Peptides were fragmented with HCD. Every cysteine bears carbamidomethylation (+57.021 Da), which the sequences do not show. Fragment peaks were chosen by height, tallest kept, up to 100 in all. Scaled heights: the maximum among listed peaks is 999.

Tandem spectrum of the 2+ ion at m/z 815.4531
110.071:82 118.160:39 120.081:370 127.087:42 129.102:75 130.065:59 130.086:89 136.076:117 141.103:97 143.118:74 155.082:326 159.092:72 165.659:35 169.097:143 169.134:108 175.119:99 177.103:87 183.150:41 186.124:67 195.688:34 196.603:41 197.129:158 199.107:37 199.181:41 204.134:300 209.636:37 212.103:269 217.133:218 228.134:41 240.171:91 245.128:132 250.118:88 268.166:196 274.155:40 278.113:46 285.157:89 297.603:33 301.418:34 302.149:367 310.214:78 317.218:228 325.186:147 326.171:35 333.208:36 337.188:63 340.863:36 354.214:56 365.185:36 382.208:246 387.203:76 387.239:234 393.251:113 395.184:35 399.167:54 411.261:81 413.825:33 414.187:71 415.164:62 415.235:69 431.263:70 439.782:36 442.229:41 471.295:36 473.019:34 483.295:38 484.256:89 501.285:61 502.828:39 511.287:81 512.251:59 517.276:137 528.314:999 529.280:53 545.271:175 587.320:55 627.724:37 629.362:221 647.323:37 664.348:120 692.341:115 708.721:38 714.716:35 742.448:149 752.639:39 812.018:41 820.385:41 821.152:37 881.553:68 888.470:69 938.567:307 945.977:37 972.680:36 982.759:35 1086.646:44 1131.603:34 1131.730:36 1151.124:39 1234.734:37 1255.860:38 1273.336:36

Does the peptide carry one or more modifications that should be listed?
No modification to report.

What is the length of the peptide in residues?
Number of residues: 15.

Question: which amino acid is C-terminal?
That is glycine (G).

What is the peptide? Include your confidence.
FPGINYPVLTPNLKG, probability 99%

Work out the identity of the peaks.
120.08  Imm-F
127.09  int. PG-CO
136.08  Imm-Y
155.08  int. PG
169.13  int. PV-CO
186.12  y2-H2O
197.13  int. PV
199.11  int. TP
204.13  y2
212.10  int. PN
217.13  a2
228.13  int. IN
245.13  b2
250.12  int. NY-CO
268.17  int. PGI
274.16  a3
278.11  int. NY
285.16  int. GIN
302.15  b3
310.21  int. PVL
317.22  y3
325.19  int. PNL
382.21  int. PGIN
387.24  a4
411.26  int. PVLT
415.24  b4
431.26  y4
501.29  a5
511.29  y5-NH3
512.25  b5-NH3
528.31  y5
529.28  b5
545.27  int. PGINY
629.36  y6
664.35  a6
692.34  b6
742.45  y7
888.47  b8
938.57  y9